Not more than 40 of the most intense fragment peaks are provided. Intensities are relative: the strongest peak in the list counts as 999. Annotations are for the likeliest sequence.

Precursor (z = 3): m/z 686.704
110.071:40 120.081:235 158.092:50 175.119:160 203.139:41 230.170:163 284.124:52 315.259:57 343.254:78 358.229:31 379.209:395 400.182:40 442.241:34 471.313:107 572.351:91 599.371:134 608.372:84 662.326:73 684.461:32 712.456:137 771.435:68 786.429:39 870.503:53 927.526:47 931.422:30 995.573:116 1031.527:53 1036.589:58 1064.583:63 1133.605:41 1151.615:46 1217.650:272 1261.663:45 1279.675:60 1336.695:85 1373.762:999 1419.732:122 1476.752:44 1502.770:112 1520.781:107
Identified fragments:
ion	m/z
y2	203.139
b1	358.229
b2	471.313
b3	608.372
b4	771.435
b5	870.503
b6	927.526
b7	1064.583
b8	1151.615
b9	1279.675
b10	1336.695
b8-18	1133.605
b9-18	1261.663
b11-18	1419.732
b12-18	1520.781
a7	1036.589
Imm-H	110.071
Imm-F	120.081
intact tag	230.170
Call: (tmt)-QLHYVGHSQGTTIGFIA
Match probability: 99%
Modified residues: a TMT 6/10/11-plex tag on the N-terminus
Chemical formula: C91[13C]4H145N24[15N]O26
Intensity explained: 33%
Cleavages seen: 11 of 16
Protein match: Gastric triacylglycerol lipase (LIPF, P07098)
Position in protein: 165-181
Species: Homo sapiens
Precursor neutral mass: 2057.090 Da

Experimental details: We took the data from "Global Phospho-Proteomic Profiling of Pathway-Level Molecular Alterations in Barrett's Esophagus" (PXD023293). Sample organism: Homo sapiens. Recorded for this sample: material: esophageal biopsy; multiplexed: Barrett's esophagus, paired adjacent normal and non-Barrett's control biopsies. Digestion of the proteins employed trypsin. Spectra from Q Exactive HF-X. Fragment m/z values are singly charged equivalents where a charge could be assigned, and as recorded otherwise.